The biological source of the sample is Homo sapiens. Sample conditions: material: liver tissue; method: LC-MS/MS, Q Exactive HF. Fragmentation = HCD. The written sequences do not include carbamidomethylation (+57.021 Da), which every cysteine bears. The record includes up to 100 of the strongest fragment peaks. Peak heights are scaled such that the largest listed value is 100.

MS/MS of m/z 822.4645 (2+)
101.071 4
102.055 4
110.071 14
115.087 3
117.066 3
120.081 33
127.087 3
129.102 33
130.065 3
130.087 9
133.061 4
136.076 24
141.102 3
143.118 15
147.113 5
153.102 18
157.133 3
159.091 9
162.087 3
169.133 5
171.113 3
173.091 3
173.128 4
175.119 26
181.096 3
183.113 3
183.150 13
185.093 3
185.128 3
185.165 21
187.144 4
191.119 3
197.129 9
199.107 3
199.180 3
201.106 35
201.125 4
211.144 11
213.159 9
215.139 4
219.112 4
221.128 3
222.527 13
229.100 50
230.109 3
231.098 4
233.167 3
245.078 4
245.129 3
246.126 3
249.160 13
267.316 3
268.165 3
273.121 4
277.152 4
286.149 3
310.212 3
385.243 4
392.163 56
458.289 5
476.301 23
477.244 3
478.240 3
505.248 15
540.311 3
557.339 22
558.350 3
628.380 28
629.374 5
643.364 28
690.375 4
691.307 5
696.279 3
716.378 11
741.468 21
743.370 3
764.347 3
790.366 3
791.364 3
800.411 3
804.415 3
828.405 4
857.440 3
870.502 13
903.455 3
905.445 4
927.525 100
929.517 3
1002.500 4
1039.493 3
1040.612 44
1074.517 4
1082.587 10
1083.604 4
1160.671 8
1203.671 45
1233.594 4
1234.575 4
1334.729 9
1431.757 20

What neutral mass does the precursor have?
It is 1642.914 Da, since (m/z − 1.00728) × 2 gives that value.

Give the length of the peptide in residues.
Length: 15 residues.

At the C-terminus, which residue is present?
Residue: arginine (R).

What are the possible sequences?
LVPMYIGEIAPTALR (very high, 99%)

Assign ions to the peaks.
ion	m/z
imm E	102.055
imm Y	136.076
y1+	175.119
a2+	185.165
b2+	213.159
b3+	310.212
internal-PMY	392.163
internal-PMYI	505.248
y5-NH3+	540.311
y5+	557.339
y6+	628.380
internal-PMYIGE	691.307
y13++	716.378
y7+	741.468
y8+	870.502
b8+	903.455
y9+	927.525
y10+	1040.612
y11+	1203.671
y12+	1334.729
y13+	1431.757

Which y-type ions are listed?
y1, y5, y6, y7, y8, y9, y10, y11, y12 and y13.

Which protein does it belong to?
Solute carrier family 2, facilitated glucose transporter member 2 (SLC2A2, P11168), residues 171 to 185.

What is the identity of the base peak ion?
What appears at m/z 927.525 is y9+, namely the last 9 residues (GEIAPTALR), charge 1+.

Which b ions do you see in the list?
b2, b3 and b8.